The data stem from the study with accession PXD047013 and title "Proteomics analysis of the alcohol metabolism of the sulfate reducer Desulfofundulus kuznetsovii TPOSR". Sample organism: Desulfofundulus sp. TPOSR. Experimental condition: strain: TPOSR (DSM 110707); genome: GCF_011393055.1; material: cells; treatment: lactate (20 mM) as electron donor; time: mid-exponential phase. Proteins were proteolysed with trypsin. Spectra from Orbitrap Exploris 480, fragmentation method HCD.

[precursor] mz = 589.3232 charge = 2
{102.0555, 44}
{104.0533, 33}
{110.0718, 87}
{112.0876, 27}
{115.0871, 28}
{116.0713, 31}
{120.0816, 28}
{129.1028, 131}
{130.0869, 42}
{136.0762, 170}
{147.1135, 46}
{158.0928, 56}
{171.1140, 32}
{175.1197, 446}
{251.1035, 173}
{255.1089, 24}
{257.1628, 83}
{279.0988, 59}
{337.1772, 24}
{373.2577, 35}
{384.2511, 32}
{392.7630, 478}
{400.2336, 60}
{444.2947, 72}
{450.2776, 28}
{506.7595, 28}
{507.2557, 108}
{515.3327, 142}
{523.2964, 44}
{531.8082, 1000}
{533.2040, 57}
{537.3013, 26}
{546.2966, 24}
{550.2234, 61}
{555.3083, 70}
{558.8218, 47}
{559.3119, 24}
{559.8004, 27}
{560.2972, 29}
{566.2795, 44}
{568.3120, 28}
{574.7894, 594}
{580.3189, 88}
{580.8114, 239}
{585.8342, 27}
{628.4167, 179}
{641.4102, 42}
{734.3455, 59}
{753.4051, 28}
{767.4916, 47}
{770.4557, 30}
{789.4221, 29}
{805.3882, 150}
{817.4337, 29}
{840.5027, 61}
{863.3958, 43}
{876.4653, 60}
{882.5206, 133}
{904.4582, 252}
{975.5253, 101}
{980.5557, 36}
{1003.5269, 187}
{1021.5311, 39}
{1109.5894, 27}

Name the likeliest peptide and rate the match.
DYDRLAAVVR
Match confidence: 0.99

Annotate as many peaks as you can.
- 175.12: y1 +R
- 373.26: y3 +VV
- 444.29: y4 +A
- 515.33: y5 +A
- 628.42: y6 +L
- 392.76: y7++ +R
- 450.28: y8++ +D
- 531.81: y9++ +Y
- 279.10: b2 +DY
- 550.22: b4 +DR
- 734.35: b6 +LA
- 805.39: b7 +A
- 904.46: b8 +V
- 1003.53: b9 +V
- 158.09: y1-NH3
- 257.16: y2-NH3
- 767.49: y7-NH3
- 384.25: y7-NH3++
- 882.52: y8-NH3
- 523.30: y9-NH3++
- 533.20: b4-NH3
- 251.10: a2
- 876.47: a8
- 975.53: a9
- 580.32: prec-H2O++
- 580.81: prec-NH3++
- 171.11: int AV
- 112.09: imm(R-NH3)
- 136.08: imm(Y)

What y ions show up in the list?
y1, y3, y4, y5, y6, y7, y8 and y9.